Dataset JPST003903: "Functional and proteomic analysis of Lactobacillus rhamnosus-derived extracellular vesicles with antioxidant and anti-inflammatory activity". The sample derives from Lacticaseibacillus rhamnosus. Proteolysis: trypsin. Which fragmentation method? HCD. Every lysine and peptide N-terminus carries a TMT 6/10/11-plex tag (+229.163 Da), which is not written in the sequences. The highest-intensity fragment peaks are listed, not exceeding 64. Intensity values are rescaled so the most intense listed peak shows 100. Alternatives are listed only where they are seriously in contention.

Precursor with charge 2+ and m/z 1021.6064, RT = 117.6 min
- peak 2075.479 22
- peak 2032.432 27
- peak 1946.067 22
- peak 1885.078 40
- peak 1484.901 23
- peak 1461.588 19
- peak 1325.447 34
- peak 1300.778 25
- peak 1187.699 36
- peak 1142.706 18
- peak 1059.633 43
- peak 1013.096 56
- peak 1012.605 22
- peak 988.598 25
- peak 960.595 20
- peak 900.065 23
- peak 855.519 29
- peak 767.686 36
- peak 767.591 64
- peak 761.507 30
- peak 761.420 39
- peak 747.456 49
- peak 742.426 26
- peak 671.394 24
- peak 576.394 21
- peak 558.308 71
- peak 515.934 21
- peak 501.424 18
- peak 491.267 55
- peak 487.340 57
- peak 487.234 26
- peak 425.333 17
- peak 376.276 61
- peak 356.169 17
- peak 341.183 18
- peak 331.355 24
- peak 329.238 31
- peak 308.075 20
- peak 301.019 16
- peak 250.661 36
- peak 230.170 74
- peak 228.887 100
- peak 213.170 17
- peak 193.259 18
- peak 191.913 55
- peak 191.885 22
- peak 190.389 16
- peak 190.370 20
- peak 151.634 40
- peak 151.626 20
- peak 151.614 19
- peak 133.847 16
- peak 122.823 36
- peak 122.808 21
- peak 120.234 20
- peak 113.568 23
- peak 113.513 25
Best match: VNDLALQAQLGNTVK (confident, 99%)
Mods: only the fixed ones
Molecular formula: C84[13C]8H158N22[15N]2O27
Matched intensity: 34%
Cleavages seen: 10 of 14
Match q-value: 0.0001
From protein: DNA ligase (ligA, A0AAC9LWC2)
Residues: 295-309
Precursor neutral mass: 2041.198 Da
Order taken from the database: N2-D3, Q9-L10, G11-N12, T13-V14
Matched peaks: 230.170: whole tag; 558.308: b3; 376.276: y1; 1013.096: precursor-17^2; 747.456: y5; 1059.633: y8; 1187.699: y9; 329.238: b1; 855.519: b6; 742.426: b5; 1300.778: y10; 988.598: y7; 671.394: b4; 1484.901: y12; 1012.605: precursor-18^2; 576.394: y3